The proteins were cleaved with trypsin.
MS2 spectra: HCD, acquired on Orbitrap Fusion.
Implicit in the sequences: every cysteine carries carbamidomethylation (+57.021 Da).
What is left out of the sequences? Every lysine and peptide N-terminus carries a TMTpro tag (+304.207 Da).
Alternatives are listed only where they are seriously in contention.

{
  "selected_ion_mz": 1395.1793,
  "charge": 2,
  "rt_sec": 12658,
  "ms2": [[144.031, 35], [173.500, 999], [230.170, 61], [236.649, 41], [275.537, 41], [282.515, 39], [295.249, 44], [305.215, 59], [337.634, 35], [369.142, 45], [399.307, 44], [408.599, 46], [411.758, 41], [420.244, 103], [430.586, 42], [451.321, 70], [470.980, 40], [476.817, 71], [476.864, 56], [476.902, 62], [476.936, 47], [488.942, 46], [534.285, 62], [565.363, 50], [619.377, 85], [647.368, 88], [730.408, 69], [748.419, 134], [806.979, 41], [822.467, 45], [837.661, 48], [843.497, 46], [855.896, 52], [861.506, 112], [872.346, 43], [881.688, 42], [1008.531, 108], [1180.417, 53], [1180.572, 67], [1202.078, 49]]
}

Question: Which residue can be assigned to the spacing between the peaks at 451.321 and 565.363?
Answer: Gap: 114.042 | Match: asparagine (N) | Residue mass: 114.043

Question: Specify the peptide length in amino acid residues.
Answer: Length: 19 residues.

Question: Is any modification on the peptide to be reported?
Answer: None to report.

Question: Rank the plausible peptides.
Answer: DNLTLWTSDMQGDGEEQNK - 0.99

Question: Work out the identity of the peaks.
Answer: 451.321 (y1 +K), 565.363 (y2 +N), 822.467 (y4 +EQ), 1008.531 (y6 +GE), 1180.572 (y8 +GD), 420.244 (b1 +D), 534.285 (b2 +N), 647.368 (b3 +L), 748.419 (b4 +T), 861.506 (b5 +L), 730.408 (b4-18), 843.497 (b5-18), 619.377 (a3), 305.215 (whole tag)

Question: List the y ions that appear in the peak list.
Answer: y1, y2, y4, y6 and y8.

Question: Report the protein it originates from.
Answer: 14-3-3 protein epsilon (Ywhae, P62259), residues 226 to 244.

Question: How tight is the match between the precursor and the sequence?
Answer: Calculated m/z 1395.1808 implies an error of -1.1 ppm.

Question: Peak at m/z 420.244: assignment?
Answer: The peak at m/z 420.244 is assigned to b1, which represents the first residue (D), charge 1+.